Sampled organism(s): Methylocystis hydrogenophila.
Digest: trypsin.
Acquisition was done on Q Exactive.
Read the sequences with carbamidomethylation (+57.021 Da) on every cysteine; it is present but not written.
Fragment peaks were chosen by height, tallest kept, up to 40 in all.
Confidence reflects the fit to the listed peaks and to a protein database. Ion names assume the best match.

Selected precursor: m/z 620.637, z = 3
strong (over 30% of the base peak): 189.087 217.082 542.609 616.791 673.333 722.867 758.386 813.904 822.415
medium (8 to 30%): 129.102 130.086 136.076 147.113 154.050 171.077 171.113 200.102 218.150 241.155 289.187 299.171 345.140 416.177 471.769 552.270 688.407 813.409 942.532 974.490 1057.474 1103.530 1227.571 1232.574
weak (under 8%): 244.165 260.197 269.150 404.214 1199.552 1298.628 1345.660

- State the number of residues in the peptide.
  17 residues long.

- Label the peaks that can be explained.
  [(147.113, "y1"), (218.150, "y2"), (289.187, "y3"), (404.214, "y4"), (974.490, "y9"), (1103.530, "y10"), (552.270, "y10²⁺"), (1232.574, "y11"), (616.791, "y11²⁺"), (1345.660, "y12"), (673.333, "y12²⁺"), (722.867, "y13²⁺"), (758.386, "y14²⁺"), (822.415, "y15²⁺"), (217.082, "b2"), (345.140, "b3"), (416.177, "b4"), (129.102, "y1-H2O"), (130.086, "y1-NH3"), (813.409, "y15-H2O²⁺"), (813.904, "y15-NH3²⁺"), (189.087, "a2"), (171.113, "int AV"), (200.102, "int QA"), (299.171, "int QAV")]

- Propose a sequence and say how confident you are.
  SEQAVLEEVERGEDAAK (0.99)

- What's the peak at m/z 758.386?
  The ion y14²⁺ accounts for m/z 758.386: the last 14 residues (AVLEEVERGEDAAK), charge 2+.

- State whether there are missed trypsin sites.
  Yes; the enzyme missed 1, after R11.

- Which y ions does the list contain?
  y1, y2, y3, y4, y9, y10, y11, y12, y13, y14 and y15.

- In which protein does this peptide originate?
  PA2169 family four-helix-bundle protein (F7D13_15465, A0ABX6EMV2, Methylocystis rosea), residues 90 to 106.